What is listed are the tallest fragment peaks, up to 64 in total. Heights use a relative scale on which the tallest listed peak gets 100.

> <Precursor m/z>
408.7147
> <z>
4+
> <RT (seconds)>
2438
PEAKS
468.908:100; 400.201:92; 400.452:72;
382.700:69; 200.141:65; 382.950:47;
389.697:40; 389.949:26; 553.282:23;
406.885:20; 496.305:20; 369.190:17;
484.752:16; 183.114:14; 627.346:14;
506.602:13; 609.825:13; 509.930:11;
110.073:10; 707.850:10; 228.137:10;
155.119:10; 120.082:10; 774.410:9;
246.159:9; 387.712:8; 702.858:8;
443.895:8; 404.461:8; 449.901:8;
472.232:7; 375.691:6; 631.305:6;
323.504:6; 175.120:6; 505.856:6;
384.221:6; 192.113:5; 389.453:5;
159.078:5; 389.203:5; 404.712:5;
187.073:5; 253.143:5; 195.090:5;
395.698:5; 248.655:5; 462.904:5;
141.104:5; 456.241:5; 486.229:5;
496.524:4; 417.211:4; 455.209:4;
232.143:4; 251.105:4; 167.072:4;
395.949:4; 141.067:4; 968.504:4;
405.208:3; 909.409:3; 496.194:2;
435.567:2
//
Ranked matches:
1. NLGELHGHFMLHAR (prob. 0.99)
Modified residues: none; Formula: C72H110N24O18S; Calculated monoisotopic mass: 1630.8151 Da; Mass error: +8.9 ppm; Matched intensity: 47%; From protein: Zinc finger protein 428 (ZNF428, Q96B54); Residues: 172-185; Taxon: Homo sapiens; Measured neutral mass: 1630.830 Da
Interpreted peaks:
110.07,imm H
120.08,imm F
159.08,int. GE-CO
175.12,y1
187.07,int. GE
192.11,y3++
195.09,int. HG
200.14,a2
228.14,b2
246.16,y2
248.66,y4++
323.50,y8+++
369.19,y9+++
387.71,y6++
404.46,p-NH3++++
404.71,p-NH3++++ isotope
406.89,y10+++
417.21,b11+++
449.90,y11+++
456.24,y7++
462.90,b12+++
468.91,y12+++
484.75,y8++
496.31,y4
506.60,y13+++
553.28,y9++
609.83,y10++
627.35,y5
702.86,y12++
774.41,y6
968.50,y8

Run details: The sample comes from Homo sapiens. The experiment used HCD for fragmentation.